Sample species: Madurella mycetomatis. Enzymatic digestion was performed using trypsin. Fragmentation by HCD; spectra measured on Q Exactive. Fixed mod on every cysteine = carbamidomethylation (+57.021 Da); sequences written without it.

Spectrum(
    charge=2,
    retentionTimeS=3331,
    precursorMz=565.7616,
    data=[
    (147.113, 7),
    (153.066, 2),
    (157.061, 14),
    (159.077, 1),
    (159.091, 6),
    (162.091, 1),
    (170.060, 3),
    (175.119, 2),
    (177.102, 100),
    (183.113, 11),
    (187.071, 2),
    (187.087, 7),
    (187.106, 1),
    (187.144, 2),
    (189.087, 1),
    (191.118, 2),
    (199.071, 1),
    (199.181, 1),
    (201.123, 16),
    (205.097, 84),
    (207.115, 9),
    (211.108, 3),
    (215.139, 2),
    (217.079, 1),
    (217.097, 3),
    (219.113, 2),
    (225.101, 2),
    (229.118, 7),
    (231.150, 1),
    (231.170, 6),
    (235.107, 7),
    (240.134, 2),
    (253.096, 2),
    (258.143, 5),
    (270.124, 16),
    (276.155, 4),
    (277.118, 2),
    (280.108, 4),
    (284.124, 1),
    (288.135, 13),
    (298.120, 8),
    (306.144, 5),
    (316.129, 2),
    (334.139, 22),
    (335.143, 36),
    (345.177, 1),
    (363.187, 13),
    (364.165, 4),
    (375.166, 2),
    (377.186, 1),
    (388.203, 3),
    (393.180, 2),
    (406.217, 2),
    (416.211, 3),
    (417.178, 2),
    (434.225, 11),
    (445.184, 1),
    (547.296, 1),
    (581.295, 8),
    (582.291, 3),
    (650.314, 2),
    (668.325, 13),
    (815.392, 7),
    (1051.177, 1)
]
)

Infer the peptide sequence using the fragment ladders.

With m/z 565.7616 and charge 2+, the precursor has a neutral mass of 1129.509 Da.

y ladder as read from the C-terminus, with water plus a proton (19.018) as the base:
y1 147.113: +128.095 = K
y2 276.155: +129.042 = E
y3 363.187: +87.032 = S
y4 434.225: +71.038 = A
y5 581.295: +147.070 = F
y6 668.325: +87.030 = S
y7 815.392: +147.067 = F
Subtract the last y ion from the whole peptide (MH+): 315.12 = a gap that may be E + W (this step gives no order)

These steps get as far as <315.12>FSFASEK, leaving the gaps open.

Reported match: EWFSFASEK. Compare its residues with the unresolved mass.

315.12 Da is EW, whose residues add up to 315.122.
Total: 1129.508 Da calculated, 1129.509 Da from the precursor.

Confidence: 99%
Fragment annotation: 147.113 = y1, 159.091 = Imm-W, 258.143 = y2-H2O, 276.155 = y2, 288.135 = a2, 298.120 = b2-H2O, 306.144 = int. SFA, 316.129 = b2, 345.177 = y3-H2O, 363.187 = y3, 393.180 = int. SFAS, 416.211 = y4-H2O, 434.225 = y4, 445.184 = b3-H2O, 581.295 = y5, 650.314 = y6-H2O, 668.325 = y6, 815.392 = y7